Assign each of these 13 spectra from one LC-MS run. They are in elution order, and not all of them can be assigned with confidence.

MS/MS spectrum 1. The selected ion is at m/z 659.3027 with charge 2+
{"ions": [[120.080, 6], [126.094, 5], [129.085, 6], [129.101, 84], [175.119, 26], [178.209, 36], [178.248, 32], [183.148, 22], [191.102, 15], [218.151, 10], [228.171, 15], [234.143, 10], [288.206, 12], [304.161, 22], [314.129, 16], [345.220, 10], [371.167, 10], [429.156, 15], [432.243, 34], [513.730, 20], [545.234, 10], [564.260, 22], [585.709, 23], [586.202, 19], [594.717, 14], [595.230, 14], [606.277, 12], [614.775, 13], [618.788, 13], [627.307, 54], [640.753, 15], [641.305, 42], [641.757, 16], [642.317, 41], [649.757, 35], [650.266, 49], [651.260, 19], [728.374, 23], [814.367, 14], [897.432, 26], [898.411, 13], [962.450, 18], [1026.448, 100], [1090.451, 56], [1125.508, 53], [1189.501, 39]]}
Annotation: y2 +TA 191.102; y4 +D[+21.9819]T 429.156; y8 814.367; y10 +EM[+15.9949] 1090.451; y11 +V 1189.501; b2 +KV 228.171; b9 1026.448; b9²⁺ 513.730; b10²⁺ +T 564.260; b11²⁺ +T 614.775; y11-CH4SO 1125.508; b9-CH4SO 962.450; prec-CH4SO²⁺ 627.307
Match: KVEM[+15.9949]NATVDTTA with a sodium ion in place of a proton (+21.982 Da); the site is not settled 0.90
Protein: Uncharacterized protein (I4F81_012594, A0ACC3CJY5) | Observed mass: 1316.591 Da

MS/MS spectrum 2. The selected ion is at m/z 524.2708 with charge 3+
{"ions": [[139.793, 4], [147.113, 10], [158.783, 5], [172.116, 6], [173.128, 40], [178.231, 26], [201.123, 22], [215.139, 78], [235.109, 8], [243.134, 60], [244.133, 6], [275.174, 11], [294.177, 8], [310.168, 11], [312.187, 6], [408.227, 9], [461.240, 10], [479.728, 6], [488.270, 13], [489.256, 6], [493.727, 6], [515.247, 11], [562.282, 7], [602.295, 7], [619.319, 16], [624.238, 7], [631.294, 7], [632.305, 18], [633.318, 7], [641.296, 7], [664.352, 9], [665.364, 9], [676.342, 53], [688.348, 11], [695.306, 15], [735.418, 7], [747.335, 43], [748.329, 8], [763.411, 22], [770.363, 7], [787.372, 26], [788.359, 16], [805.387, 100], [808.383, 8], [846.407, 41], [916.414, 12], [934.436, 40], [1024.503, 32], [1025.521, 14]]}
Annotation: y1 +K 147.113; y3 +AG 275.174; y5 +AN[+0.9840] 461.240; y7 +SM[+15.9949] 695.306; y8 +L 808.383; b2 +LT 215.139; b7 664.352; b8 +V 763.411; a8 735.418
Match: LTHTGPGVLSM[+15.9949]AN[+0.9840]AGK 0.45; alternatively something unlisted 0.55
Observed mass: 1569.791 Da

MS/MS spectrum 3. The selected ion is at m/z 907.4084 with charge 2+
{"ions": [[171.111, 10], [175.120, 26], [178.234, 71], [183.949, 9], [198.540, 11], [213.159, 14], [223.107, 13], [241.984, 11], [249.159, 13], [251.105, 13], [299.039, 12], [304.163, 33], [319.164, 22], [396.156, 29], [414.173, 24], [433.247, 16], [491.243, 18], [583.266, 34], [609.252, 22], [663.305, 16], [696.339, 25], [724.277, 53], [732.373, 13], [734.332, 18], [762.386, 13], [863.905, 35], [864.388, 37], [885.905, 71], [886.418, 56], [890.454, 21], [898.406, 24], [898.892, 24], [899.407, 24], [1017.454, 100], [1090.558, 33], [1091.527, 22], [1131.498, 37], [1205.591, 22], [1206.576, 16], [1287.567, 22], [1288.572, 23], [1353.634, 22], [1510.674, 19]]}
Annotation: y1 +R 175.120; y2 +E 304.163; y10 1090.558; y11 +D 1205.591; b2 +VA 171.111; b6 609.252; b7 +D 724.277; b15 1510.674; prec-H2O²⁺ 898.406; prec-NH3²⁺ 898.892
Match: VAAETDDGTAELSVEER plus a sodium ion in place of a proton (+21.982 Da), site not determined 0.35; alternatively something unlisted 0.65
Observed mass: 1812.802 Da

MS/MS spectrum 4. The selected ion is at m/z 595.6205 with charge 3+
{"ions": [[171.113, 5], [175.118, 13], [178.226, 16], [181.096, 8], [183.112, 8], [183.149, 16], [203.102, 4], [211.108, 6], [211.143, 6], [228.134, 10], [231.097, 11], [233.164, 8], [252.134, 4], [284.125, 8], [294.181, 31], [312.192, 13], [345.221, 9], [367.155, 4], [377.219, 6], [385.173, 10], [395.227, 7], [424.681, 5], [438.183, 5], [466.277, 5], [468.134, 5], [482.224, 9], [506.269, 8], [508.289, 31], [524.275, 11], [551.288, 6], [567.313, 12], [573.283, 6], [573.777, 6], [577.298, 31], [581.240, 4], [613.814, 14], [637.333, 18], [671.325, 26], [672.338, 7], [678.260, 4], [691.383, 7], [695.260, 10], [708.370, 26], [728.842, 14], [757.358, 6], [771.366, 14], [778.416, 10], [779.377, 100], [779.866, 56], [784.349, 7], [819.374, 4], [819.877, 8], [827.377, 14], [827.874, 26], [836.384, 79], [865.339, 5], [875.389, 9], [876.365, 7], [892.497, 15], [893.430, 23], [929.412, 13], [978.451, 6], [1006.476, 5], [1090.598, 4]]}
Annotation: y1 +R 175.118; y3 +GI 345.221; y4 +Y 508.289; y5 +E 637.333; y6 +A 708.370; y8 +IA 892.497; y10 +PT 1090.598; y12²⁺ +D[+21.9819]N 671.325; y13²⁺ +D 728.842; y15²⁺ +NT 836.384; b2 +IN 228.134; b6 695.260; y15-H2O²⁺ 827.377; y15-NH3²⁺ 827.874; b2-NH3 211.108; internal-PTI-H2O 294.181; internal-PTI 312.192; internal-NTDD[+21.9819] 468.134
Match: INTDDNPTIAAEYGIR with a sodium ion in place of a proton (+21.982 Da) (unlocalised) 0.90
Protein: Thioredoxin (trxA, P50254) | Observed mass: 1783.840 Da

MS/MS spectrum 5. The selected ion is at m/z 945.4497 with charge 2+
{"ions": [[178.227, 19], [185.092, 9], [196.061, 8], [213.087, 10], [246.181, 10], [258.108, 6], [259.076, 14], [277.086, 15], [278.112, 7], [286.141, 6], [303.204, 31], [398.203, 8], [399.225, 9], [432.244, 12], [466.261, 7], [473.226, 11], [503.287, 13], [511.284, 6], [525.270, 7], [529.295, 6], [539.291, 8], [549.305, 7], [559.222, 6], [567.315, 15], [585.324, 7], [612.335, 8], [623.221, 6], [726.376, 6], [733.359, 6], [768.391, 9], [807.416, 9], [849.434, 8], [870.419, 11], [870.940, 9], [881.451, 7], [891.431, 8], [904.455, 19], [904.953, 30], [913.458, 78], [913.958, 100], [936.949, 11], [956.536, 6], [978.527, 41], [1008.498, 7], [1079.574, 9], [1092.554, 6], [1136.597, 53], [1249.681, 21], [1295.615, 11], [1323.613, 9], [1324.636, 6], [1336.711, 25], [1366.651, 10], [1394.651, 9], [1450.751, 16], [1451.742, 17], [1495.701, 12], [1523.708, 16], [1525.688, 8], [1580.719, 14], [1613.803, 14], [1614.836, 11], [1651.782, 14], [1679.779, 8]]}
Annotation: y2 +VK 246.181; y3 +G 303.204; y5 +AE[+21.9819] 525.270; y8 +SGV 768.391; y10 +PI 978.527; y11 +T 1079.574; y12 +G 1136.597; y13 +L 1249.681; y14 +S 1336.711; y15 +N 1450.751; y16 +Y 1613.803; y16²⁺ 807.416; b2 +EM[+15.9949] 277.086; b2-CH4SO 213.087; b2-H2O 259.076; b5-H2O 623.221; b15-CH4SO 1523.708; b16-CH4SO 1580.719; prec-CH4SO²⁺ 913.458; prec-NH3²⁺ 936.949; internal-TPIS 399.225; prec-CH4SO²⁺ M+1 913.958; y15 M+1 1451.742
Match: EM[+15.9949]YNSLGTPISGVAEGVK with a sodium ion in place of a proton (+21.982 Da) (unlocalised) 0.90
Protein: Allophycocyanin alpha chain (apcA, P59856) | Observed mass: 1888.885 Da

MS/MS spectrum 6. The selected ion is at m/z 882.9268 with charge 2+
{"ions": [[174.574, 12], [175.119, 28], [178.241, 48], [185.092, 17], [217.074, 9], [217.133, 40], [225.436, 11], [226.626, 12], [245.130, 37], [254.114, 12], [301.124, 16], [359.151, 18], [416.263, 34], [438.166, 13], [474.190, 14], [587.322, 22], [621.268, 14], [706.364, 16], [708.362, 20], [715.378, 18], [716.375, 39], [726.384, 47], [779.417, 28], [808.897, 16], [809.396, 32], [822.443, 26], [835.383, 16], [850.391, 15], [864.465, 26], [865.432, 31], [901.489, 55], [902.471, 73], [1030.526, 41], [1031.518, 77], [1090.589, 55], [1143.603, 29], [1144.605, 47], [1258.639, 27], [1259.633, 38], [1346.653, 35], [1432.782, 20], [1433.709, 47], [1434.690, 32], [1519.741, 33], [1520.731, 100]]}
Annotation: y1 +R 175.119; y3 +IQ 416.263; y5 +GN 587.322; y6 +Q[+0.9840] 716.375; y8 +SV 902.471; y9 +E 1031.518; y10 +L 1144.605; y11 +D 1259.633; y12 +S 1346.653; y13 +S 1433.709; y14 +S 1520.731; y15²⁺ +P 809.396; b2 +FP 245.130; a2 217.133; internal-PS 185.092; internal-PSSSD 474.190
Match: FPSSSDLESVQ[+0.9840]GNIQR 0.65; alternatively FPSSSDLESVQGN[+0.9840]IQR 0.35
Localization is not certain.
Observed mass: 1763.839 Da

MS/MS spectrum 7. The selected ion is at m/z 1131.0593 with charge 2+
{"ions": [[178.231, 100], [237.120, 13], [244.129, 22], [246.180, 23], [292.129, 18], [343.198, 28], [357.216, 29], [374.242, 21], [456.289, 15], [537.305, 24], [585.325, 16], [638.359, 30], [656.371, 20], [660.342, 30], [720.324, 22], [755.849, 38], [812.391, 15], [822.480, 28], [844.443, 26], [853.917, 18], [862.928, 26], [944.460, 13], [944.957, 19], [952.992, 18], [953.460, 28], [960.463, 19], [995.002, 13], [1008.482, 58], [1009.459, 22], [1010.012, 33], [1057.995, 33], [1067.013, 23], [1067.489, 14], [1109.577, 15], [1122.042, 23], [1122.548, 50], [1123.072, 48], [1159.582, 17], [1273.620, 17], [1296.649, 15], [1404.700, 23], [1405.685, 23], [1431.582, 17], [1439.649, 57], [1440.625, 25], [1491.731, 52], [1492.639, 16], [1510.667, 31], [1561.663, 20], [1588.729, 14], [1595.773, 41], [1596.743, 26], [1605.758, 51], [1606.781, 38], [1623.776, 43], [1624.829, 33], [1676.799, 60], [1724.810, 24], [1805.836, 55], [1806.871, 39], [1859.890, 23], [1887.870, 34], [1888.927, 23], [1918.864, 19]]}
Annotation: y2 +VK 246.180; y3 +Q 374.242; y4 +Y 537.305; y5 +T 638.359; y7 +AI 822.480; y10 +SID[+21.9819] 1159.582; y11 +N 1273.620; y12 +M 1404.700; y13 +S 1491.731; y14 +N 1605.758; y15 +A 1676.799; y16 +E 1805.836; y19²⁺ +DVL 1067.013; b2 +KD 244.129; b3 +V 343.198; b4 +L 456.289; b5 +E 585.325; b6 +A 656.371; b13 1439.649; b13²⁺ 720.324; b14 +A 1510.667; b14²⁺ 755.849; b15 +I 1623.776; b15²⁺ 812.391; b16 +T 1724.810; b17 +Y 1887.870; b17²⁺ 944.460; b18²⁺ +Q 1008.482; b19²⁺ +V 1057.995; y3-NH3 357.216; y14-NH3 1588.729; b16-H2O²⁺ 853.917; a15 1595.773; a17 1859.890; prec-H2O²⁺ 1122.042; prec-NH3²⁺ 1122.548; internal-YQ 292.129; b17²⁺ M+1 944.957
Match: KDVLEANSMNSIDAITYQVK, carrying a sodium ion in place of a proton (+21.982 Da) at an undetermined site 0.90
Protein: Cytochrome c6 (petJ, M9PRP8) | Observed mass: 2260.104 Da

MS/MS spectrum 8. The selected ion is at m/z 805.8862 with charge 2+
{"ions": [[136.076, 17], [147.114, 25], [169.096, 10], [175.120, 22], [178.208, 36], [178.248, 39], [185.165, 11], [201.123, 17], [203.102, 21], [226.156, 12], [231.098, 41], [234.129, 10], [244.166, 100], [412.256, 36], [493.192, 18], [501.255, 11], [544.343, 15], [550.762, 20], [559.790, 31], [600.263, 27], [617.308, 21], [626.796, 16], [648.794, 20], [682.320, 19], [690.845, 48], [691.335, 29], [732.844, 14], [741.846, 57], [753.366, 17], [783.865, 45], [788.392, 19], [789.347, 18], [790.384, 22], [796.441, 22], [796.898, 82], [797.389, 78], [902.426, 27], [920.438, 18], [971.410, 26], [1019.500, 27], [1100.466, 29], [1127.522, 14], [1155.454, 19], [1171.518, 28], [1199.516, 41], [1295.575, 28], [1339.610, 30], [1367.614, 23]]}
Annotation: y1 +K 147.114; y2 +P 244.166; y4 +PA 412.256; y8 920.438; y9 +V 1019.500; y10²⁺ +V 559.790; y11²⁺ +D 617.308; y12²⁺ +F 690.845; b2 +TE 231.098; b4 +FD 493.192; b6 +VV 691.335; b8 +LE[+37.9469] 971.410; b9 +E 1100.466; b10 +V 1199.516; b12 +PA 1367.614; y2-H2O 226.156; y7-H2O 789.347; y8-H2O 902.426; y9-H2O²⁺ 501.255; y12-NH3²⁺ 682.320; a2 203.102; a10 1171.518; a12 1339.610; internal-PA 169.096
Match: TEFDVVLEEVPAPK + a calcium ion in place of two protons (+37.947 Da) (site open) 0.90
Observed mass: 1609.758 Da

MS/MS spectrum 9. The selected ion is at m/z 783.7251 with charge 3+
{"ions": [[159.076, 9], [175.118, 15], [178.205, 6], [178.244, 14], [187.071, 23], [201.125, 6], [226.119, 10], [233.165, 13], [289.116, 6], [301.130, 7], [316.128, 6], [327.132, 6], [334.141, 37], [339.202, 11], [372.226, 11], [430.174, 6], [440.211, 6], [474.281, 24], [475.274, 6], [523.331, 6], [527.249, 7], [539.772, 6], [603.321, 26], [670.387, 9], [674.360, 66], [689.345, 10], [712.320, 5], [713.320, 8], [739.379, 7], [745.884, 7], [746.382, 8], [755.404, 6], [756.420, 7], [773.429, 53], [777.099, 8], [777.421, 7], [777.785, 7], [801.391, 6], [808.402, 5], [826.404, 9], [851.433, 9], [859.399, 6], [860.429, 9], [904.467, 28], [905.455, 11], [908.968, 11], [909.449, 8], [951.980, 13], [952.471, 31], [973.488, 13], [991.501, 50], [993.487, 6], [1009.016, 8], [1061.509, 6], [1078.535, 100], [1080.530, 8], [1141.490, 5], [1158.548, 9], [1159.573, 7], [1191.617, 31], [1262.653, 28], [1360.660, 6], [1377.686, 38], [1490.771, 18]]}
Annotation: y1 +R 175.118; y4 +GNK 474.281; y5 +E 603.321; y6 +A 674.360; y7 +V 773.429; y8 +M 904.467; y9 +S 991.501; y10 +S 1078.535; y10²⁺ 539.772; y11 +L 1191.617; y12 +A 1262.653; y13 +D 1377.686; y13²⁺ 689.345; y14 +L 1490.771; y14²⁺ 745.884; y16²⁺ +T[-18.0106]Q 851.433; y18²⁺ +SN 951.980; b2 +GE 187.071; b3 +F 334.141; b8 859.399; b11 +LDA 1158.548; y9-H2O 973.488; y10-NH3 1061.509; y13-NH3 1360.660; y15-NH3²⁺ 801.391; b3-H2O 316.128; b7-H2O 713.320; a2 159.076; internal-LS 201.125; y14²⁺ M+1 746.382
Match: GEFLSNT[-18.0106]QLDALSSMVAEGNKR 0.70; alternatively GEFLS[-18.0106]NTQLDALSSMVAEGNKR 0.15
Localization is not certain.
Observed mass: 2348.153 Da

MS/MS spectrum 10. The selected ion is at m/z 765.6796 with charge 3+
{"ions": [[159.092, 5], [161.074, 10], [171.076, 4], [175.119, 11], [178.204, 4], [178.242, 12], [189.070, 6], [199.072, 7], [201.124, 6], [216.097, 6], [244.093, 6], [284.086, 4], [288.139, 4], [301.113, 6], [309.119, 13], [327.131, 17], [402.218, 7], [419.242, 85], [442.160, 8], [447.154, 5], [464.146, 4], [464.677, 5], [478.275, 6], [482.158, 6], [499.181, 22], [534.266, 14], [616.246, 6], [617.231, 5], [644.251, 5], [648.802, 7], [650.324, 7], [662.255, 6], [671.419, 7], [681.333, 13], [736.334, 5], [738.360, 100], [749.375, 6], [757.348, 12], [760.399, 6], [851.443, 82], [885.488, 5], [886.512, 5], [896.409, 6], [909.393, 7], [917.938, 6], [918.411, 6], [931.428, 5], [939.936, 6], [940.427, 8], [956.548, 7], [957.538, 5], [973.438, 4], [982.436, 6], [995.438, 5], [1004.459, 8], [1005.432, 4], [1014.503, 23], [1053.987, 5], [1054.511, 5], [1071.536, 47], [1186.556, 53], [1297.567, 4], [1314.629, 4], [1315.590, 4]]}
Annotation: y4 478.275; y6 +GD 650.324; y7 +V 749.375; y17²⁺ 896.409; y18²⁺ +S 939.936; y19²⁺ +E 1004.459; y20²⁺ +V 1053.987; b2 +GM 189.070; b3 +V 288.139; y18-NH3²⁺ 931.428; y19-H2O²⁺ 995.438; b8-H2O 757.348; a2 161.074
Match: GMVESTAVDVSMTTVVGDTMVK, carrying a calcium ion in place of two protons (+37.947 Da) at an undetermined site 0.40; alternatively something unlisted 0.60
Observed mass: 2294.017 Da

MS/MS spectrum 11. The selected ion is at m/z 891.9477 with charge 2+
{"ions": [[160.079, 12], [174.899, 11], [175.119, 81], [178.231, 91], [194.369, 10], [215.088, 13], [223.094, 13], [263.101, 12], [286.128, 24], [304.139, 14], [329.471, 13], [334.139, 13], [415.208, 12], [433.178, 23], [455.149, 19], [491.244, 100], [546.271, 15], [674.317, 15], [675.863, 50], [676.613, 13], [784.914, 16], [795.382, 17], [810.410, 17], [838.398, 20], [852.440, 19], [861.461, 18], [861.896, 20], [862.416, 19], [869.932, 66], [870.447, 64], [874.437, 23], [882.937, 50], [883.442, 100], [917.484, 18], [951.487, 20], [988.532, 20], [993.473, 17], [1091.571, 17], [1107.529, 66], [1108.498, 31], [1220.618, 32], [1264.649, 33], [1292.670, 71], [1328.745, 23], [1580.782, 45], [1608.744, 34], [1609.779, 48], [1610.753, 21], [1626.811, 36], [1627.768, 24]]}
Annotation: y1 +R 175.119; y4 +QGM 491.244; y8 917.484; y9 +A 988.532; y12 +LIN 1328.745; b3 +MTA 304.139; b4 +E[+21.9819] 455.149; b7 +LIN 795.382; b12 1292.670; b15 +QGM 1608.744; b2-H2O 215.088; b3-H2O 286.128; a15 1580.782; prec-H2O²⁺ 882.937; prec-NH3²⁺ 883.442
Match: MTAELINAIAIEQGMR plus a sodium ion in place of a proton (+21.982 Da), site not determined 0.35; alternatively something unlisted 0.65
Observed mass: 1781.881 Da

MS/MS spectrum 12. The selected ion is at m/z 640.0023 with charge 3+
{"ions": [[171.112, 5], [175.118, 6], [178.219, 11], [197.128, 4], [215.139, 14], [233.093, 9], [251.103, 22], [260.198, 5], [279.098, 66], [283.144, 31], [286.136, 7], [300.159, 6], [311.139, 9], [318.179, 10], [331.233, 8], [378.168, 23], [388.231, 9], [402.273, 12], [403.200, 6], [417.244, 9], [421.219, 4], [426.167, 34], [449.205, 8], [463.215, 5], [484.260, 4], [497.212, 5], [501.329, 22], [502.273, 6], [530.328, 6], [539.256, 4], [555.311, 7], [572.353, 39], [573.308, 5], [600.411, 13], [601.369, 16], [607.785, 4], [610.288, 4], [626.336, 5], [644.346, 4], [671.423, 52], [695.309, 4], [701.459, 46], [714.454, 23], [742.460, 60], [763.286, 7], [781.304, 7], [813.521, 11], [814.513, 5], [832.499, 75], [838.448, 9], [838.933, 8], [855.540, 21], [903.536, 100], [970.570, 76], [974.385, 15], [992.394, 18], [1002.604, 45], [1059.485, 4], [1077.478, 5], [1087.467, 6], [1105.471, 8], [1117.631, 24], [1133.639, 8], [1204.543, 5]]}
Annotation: y3 +GNK 318.179; y4 +V 417.244; y5 +L 530.328; y6 +A 601.369; y7 +I 714.454; y8 +V 813.521; y16²⁺ 838.448; b7 781.304; b9 +PN 992.394; b10 +I 1105.471; b11 +V 1204.543; b7-H2O 763.286; b9-H2O 974.385; b10-H2O 1087.467; a2 215.139; a10 1077.478
Match: ELTDNADPNIVIALVGNK and a sodium ion in place of a proton (+21.982 Da), position not fixed by the fragments 0.40; alternatively something unlisted 0.60
Observed mass: 1916.985 Da

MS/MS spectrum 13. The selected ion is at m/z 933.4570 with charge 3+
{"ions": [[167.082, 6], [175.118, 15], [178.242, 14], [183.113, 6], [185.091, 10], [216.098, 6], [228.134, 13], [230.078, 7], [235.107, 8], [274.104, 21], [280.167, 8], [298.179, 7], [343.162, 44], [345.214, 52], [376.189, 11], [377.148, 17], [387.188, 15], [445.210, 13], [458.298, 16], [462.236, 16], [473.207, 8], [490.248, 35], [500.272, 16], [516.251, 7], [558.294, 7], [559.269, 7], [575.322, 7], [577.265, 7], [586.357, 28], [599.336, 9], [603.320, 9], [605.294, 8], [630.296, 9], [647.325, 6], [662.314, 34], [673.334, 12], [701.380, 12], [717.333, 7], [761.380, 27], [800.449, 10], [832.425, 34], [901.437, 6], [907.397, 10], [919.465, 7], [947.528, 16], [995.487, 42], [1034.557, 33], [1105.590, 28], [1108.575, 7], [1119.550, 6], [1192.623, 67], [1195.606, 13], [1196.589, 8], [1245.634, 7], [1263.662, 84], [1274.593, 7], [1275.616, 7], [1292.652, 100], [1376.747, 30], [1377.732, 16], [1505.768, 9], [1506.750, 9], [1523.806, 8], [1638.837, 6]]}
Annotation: y1 +R 175.118; y5 605.294; y6 +G 662.314; y7 +V 761.380; y8 +A 832.425; y9 +Y 995.487; y10 +I 1108.575; y11 +S 1195.606; y12 +P 1292.652; y14 +NV 1505.768; b3 +SGE 274.104; b4 +I 387.188; b5 +L 500.272; b6 +V 599.336; y12-NH3 1275.616; b12-H2O 1274.593; internal-AVG 228.134; internal-PSI-H2O 280.167; internal-PSI 298.179; internal-AVGD 343.162
Match: SGEILVDDFSQTNVPSIYAVGDVTDR isolated at M+1 0.98
Monoisotopic mass: 2796.3454 Da | Protein: Glutathione reductase (GR, M1RGU0) | Observed mass: 2797.349 Da (M+1 peak) | Residues whose order the peaks leave open: S1-E3, D7-T12, N13-V14, D22-D25

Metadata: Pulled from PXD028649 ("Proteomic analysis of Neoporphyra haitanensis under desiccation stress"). The sample was prepared from Pyropia haitanensis. The digestion used trypsin. Instrument: Orbitrap Fusion Lumos; fragmentation: HCD.